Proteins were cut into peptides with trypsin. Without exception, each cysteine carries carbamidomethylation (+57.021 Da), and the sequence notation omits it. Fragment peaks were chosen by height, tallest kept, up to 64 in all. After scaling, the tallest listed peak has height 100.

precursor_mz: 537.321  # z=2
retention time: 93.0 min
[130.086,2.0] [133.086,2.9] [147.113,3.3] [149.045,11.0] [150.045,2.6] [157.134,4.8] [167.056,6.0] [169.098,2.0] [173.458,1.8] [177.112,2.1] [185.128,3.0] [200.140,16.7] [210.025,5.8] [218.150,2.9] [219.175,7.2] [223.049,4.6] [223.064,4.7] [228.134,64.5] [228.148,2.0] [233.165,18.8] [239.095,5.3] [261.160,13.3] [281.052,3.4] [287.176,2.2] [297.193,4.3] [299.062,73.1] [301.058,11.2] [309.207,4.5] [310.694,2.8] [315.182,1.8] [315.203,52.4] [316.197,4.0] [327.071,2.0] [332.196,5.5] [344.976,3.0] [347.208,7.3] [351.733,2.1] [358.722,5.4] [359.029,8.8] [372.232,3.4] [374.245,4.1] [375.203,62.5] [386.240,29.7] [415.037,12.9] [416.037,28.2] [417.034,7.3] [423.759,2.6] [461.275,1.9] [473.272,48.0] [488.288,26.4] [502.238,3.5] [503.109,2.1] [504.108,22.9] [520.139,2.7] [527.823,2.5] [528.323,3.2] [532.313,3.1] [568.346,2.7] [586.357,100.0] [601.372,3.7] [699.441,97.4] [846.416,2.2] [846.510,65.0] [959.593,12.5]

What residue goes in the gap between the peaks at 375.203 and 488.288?
The residue mass of leucine or isoleucine (L/I) is 113.084, which matches the gap of 113.085.

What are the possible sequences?
[Carbamyl]-ALFLISAPAK - 0.90

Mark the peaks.
586.357: y6, 699.441: y7, 846.510: y8, 228.134: b2, 375.203: b3, 315.203: y3, 473.272: y5, 386.240: y4, 488.288: b4, 233.165: int. LF-CO, 200.140: a2, 261.160: int. LF, 959.593: y9, 347.208: a3, 297.193: y3-H2O, 374.245: int. LFL, 601.372: b5, 147.113: y1, 218.150: y2, 568.346: y6-H2O, 423.759: y8^2, 169.098: int. AP, 130.086: y1-NH3, 461.275: int. FLIS

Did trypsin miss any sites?
Zero.

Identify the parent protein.
Tubulin-like protein CetZ (cetZ, A0A916NUN7), residues 293 to 302.